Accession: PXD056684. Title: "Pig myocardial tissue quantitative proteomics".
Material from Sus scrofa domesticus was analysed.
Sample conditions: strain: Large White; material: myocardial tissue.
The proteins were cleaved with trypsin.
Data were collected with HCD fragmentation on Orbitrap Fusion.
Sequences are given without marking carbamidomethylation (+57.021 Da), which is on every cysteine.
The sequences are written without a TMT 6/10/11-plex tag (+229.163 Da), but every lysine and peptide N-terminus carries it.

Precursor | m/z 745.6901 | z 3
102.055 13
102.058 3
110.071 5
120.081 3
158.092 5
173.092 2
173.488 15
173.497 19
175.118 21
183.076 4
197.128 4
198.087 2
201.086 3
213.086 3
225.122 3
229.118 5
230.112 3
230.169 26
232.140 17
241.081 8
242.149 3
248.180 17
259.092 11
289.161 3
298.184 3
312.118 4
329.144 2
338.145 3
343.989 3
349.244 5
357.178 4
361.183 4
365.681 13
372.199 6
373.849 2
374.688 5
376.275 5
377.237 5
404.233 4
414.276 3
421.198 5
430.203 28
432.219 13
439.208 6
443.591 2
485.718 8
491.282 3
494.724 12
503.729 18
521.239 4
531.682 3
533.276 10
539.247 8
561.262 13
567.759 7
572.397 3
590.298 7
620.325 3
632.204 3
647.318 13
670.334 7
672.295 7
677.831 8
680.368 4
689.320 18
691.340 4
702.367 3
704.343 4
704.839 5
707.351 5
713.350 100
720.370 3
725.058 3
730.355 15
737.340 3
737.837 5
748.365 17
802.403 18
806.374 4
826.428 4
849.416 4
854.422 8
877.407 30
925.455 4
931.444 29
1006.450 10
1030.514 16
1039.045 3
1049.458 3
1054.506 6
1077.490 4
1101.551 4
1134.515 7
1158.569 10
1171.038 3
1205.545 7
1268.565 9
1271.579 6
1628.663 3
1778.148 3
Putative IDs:
#1 SSEGGTEEAGAVEIQEAEGR | 99%
PTMs: only the fixed ones
Calculated monoisotopic mass: 2234.0502 Da
Intensity explained: 42%
Cleavages seen: 18 of 19
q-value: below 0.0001
Precursor neutral mass: 2234.048 Da
Residues whose order the peaks leave open: S1-S2
Interpreted peaks: 102.055 (E immonium); 158.092 (y_1-NH3); 175.118 (y_1); 230.169 (tag ion); 232.140 (y_2); 329.144 (internal-QEA); 357.178 (internal-GAVE); 361.183 (y_3); 404.233 (b_2); 432.219 (y_4); 533.276 (b_3); 561.262 (y_5); 590.298 (b_4); 647.318 (b_5); 672.295 (y_6-NH3); 689.320 (y_6); 720.370 (a_6); 730.355 (b_6-H2O); 748.365 (b_6); 802.403 (y_7); 849.416 (a_7); 877.407 (b_7); 931.444 (y_8); 1006.450 (b_8); 1030.514 (y_9); 1077.490 (b_9); 1101.551 (y_10); 1134.515 (b_10); 1158.569 (y_11); 1205.545 (b_11)